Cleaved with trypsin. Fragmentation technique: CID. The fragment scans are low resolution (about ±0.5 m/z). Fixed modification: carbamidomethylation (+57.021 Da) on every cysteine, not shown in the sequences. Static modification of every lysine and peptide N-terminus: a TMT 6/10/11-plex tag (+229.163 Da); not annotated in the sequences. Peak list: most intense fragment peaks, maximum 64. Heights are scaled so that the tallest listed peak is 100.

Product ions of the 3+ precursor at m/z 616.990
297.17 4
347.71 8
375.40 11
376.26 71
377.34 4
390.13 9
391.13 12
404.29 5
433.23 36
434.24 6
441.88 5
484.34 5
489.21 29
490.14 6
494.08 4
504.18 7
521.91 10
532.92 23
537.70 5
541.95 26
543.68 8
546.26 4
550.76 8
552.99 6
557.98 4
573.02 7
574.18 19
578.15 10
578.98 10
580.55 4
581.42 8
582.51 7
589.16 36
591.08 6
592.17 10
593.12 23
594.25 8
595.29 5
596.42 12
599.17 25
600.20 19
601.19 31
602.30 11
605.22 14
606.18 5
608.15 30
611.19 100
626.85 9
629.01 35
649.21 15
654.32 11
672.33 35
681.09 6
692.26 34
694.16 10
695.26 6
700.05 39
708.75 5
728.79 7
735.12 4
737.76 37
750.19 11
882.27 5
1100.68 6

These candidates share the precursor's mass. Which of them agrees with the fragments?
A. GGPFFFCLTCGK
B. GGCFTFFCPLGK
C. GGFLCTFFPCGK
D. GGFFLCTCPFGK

Answer: A
Matched ions (b and y): 11 for A, 5 for B, 5 for C and 4 for D.

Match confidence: 99%
Fragment matches: 376.26 (y1); 433.23 (y2); 593.12 (y3); 297.17 (y3++); 694.16 (y4); 347.71 (y4++); 404.29 (y5++); 484.34 (y6++); 557.98 (y7++); 882.27 (b6); 441.88 (b6++); 521.91 (b7++); 578.15 (b8++); 629.01 (b9++); 708.75 (b10++); 737.76 (b11++); 700.05 (b10-H2O++); 611.19 (precursor-H2O+++); 377.34 (y1 isotope); 434.24 (y2 isotope); 594.25 (y3 isotope)